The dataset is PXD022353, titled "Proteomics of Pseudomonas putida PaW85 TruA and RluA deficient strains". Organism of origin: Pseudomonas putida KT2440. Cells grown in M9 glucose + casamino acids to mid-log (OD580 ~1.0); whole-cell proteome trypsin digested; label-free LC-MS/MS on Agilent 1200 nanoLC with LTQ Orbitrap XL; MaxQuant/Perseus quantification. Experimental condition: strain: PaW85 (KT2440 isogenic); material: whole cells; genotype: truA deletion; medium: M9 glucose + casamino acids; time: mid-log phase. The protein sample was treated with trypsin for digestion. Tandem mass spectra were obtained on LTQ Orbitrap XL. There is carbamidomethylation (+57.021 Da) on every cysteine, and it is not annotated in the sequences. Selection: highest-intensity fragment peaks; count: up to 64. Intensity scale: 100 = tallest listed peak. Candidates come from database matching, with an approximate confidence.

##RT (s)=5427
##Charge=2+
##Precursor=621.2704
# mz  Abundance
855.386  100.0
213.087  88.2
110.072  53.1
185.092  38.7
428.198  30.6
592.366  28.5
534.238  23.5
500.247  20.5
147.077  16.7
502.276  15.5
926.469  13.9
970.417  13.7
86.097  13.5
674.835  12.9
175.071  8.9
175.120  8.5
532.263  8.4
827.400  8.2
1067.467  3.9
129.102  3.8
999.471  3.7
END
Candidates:
#1 SSPDPDFDYAK (confidence 90%)
Elemental formula: C55H76N12O21
Calculated monoisotopic mass: 1240.5248 Da
Precursor mass error: +1.2 ppm
Explained intensity: 39%
Bond coverage: 3 of 10
Protein's organism: Pseudomonas putida
Order not fixed by the main ion series: P5-K11
Peaks accounted for: 129.102: y1-18, 147.077: a2, 175.071: b2, 428.198: y7(2+), 534.238: y9(2+), 855.386: y7, 970.417: y8, 1067.467: y9